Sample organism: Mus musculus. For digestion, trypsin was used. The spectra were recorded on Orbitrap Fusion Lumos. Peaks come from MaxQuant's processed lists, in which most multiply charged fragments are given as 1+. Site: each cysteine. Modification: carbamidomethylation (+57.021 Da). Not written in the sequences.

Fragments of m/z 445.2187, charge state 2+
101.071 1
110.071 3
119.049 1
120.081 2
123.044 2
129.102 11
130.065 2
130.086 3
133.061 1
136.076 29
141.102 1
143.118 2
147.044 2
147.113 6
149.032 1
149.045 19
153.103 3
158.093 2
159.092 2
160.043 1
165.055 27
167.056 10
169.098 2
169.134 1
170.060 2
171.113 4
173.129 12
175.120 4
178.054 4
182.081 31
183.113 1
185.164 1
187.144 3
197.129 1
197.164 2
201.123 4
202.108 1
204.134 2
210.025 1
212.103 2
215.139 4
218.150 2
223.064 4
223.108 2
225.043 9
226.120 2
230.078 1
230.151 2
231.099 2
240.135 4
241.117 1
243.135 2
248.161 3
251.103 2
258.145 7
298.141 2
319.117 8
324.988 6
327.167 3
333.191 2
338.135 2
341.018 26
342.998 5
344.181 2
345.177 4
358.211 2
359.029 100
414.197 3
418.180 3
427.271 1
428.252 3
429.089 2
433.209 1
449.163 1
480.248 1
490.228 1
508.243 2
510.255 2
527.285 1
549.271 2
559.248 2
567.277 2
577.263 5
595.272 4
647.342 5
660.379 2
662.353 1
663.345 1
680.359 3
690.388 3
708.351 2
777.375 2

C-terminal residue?
It is tyrosine (Y).

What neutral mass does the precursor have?
By the relation M = (m/z − 1.00728) × 2, M is 888.423 Da.

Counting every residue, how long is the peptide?
It contains 7 residues.

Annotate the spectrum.
- 182.081: y1
- 258.145: b2
- 345.177: b3
- 508.243: b4
- 595.272: b5
- 298.141: b5^2
- 708.351: b6
- 240.135: b2-18
- 241.117: b2-17
- 327.167: b3-18
- 490.228: b4-18
- 577.263: b5-18
- 230.151: a2
- 480.248: a4
- 567.277: a5
- 680.359: a6
- 338.135: internal SYS
- 136.076: imm(Y)

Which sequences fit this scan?
  KESYSIY | 0.95